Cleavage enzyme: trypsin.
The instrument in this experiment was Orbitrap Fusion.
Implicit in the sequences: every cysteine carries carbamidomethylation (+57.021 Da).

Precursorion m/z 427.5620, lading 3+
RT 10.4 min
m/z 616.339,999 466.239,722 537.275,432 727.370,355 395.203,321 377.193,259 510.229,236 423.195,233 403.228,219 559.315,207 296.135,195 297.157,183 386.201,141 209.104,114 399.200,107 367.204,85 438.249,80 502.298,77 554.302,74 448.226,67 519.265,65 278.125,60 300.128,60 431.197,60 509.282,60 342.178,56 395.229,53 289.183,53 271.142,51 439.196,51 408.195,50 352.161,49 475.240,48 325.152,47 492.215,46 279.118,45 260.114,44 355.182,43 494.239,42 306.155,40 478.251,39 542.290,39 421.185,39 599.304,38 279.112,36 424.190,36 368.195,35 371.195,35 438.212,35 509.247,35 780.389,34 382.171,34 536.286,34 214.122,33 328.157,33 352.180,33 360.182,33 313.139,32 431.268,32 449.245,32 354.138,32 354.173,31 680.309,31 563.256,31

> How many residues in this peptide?
A total of 14 residues.

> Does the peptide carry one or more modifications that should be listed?
No.

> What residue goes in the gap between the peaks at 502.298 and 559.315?
Delta = 57.017; match: glycine (G) (residue mass 57.021).

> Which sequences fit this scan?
{"AHSVAAQGGVNAAK": "99%"}

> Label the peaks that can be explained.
{"y3": 289.183, "y4": 403.228, "y5": 502.298, "y6": 559.315, "y7": 616.339, "b2": 209.104, "b3": 296.135, "b4": 395.203, "b5": 466.239, "b6": 537.275, "y4-NH3": 386.201, "y6-NH3": 542.290, "y8-NH3": 727.370, "b3-H2O": 278.125, "b4-H2O": 377.193, "b5-H2O": 448.226, "b6-H2O": 519.265, "a6": 509.282, "int(QGGV)": 342.178}

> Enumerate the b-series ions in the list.
b2, b3, b4, b5 and b6.

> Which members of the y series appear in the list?
y3, y4, y5, y6 and y7.